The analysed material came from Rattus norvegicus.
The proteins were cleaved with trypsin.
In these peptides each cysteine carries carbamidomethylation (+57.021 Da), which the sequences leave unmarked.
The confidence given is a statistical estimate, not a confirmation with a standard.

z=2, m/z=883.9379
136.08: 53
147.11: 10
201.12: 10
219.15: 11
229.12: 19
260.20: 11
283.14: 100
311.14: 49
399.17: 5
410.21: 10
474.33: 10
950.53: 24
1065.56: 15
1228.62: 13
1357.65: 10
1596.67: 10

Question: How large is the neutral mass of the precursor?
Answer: The value is 1765.861 Da, the product of (m/z − 1.00728) and 2.

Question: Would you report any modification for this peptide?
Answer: None to report.

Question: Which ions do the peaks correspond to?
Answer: 283.14 -> a2, 136.08 -> immonium Y, 311.14 -> b2, 950.53 -> y9, 229.12 -> internal VE, 1065.56 -> y10, 1228.62 -> y11, 260.20 -> y2, 474.33 -> y4, 201.12 -> internal VE-28, 1357.65 -> y12, 147.11 -> y1, 410.21 -> b3

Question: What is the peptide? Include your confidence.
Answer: YFVEYDGGNTFTILK
P(correct): 99%

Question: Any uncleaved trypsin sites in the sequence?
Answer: Missed sites: 0.

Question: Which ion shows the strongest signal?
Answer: The ion a2 gives the peak at m/z 283.14; it corresponds to the first 2 residues (YF), charge 1+, minus CO.

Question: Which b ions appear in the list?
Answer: b2 and b3.

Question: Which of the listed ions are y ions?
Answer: y1, y2, y4, y9, y10, y11 and y12.